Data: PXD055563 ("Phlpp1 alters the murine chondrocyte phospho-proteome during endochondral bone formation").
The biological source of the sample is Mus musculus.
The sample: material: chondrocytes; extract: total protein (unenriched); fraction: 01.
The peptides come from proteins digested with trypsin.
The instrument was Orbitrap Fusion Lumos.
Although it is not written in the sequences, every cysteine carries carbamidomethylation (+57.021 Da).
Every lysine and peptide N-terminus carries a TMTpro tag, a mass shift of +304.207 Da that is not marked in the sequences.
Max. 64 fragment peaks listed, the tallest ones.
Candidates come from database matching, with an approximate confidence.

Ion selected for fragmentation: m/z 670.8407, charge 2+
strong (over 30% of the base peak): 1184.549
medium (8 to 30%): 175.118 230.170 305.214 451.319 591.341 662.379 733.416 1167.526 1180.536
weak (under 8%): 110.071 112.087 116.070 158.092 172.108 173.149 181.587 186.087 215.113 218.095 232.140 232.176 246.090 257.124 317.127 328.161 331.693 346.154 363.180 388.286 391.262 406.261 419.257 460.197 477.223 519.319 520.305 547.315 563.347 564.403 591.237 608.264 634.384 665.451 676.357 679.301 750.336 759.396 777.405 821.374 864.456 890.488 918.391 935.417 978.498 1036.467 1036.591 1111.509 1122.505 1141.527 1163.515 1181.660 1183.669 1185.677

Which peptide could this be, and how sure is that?
TNAAAMNMGR
Probability: 0.99
Also possible: none found

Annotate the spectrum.
imm. R-NH3 = 112.087; y1-NH3 = 158.092; y1 = 175.118; y2-NH3 = 215.113; y2 = 232.140; internal-NAA = 257.124; cleaved tag = 305.214; internal-AMN = 317.127; internal-NAAA = 328.161; y3-NH3 = 346.154; y3 = 363.180; b1 = 406.261; y4-NH3 = 460.197; y4 = 477.223; b2 = 520.305; a3 = 563.347; y5-NH3 = 591.237; b3 = 591.341; y5 = 608.264; a4 = 634.384; b4 = 662.379; y6 = 679.301; b5 = 733.416; y7 = 750.336; y8 = 821.374; b6 = 864.456; y9-NH3 = 918.391; y9 = 935.417; b7 = 978.498

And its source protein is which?
La-related protein 4 (Larp4, Q8BWW4), residues 354 to 363.

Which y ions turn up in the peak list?
y1, y2, y3, y4, y5, y6, y7, y8 and y9.

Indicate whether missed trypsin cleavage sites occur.
None present.